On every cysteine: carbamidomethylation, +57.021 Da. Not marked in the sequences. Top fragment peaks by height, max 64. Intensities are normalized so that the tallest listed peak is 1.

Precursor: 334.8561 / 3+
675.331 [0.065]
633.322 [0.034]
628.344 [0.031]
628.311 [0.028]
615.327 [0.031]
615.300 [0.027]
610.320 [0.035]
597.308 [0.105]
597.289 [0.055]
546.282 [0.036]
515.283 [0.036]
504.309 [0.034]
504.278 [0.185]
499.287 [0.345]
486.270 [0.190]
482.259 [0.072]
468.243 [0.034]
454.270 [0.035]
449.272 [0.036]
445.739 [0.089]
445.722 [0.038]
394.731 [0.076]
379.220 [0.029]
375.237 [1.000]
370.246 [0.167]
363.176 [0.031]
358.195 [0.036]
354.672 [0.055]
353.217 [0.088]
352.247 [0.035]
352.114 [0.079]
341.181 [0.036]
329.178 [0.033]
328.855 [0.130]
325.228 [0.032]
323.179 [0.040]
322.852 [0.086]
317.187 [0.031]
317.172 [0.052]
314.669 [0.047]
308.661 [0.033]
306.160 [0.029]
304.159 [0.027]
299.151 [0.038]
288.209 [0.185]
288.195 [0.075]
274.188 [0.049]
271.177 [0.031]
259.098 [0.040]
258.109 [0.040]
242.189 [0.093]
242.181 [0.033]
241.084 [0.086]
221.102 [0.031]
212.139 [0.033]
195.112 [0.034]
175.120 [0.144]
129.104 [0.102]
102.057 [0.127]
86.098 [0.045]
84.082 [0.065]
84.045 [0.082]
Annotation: Imm-E-H2O (84.045), Imm-K-NH3 (84.082), Imm-L/I (86.098), Imm-E (102.057), y(1) (175.120), b(2) (242.189), int(QE) (258.109), y(2)-NH3 (271.177), b(5)-NH3²⁺ (306.160), b(5)²⁺ (314.669), precursor-H2O³⁺ (328.855), precursor-NH3³⁺ (329.178), b(3)-NH3 (353.217), b(3) (370.246), y(3) (375.237), b(4)-NH3 (482.259), y(4)-H2O (486.270), b(4) (499.287), y(4) (504.278), b(5)-H2O (610.320), y(5)-H2O (615.300), y(5) (633.322)
Peptide matches:
- KIQEESLR: secure
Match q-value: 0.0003 | Precursor neutral mass: 1001.546 Da

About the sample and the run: The origin of the sample is Homo sapiens. Experimental condition: strain: TIG-120; material: dermal fibroblast cells. Digestion protease: trypsin. Spectra from TripleTOF 5600.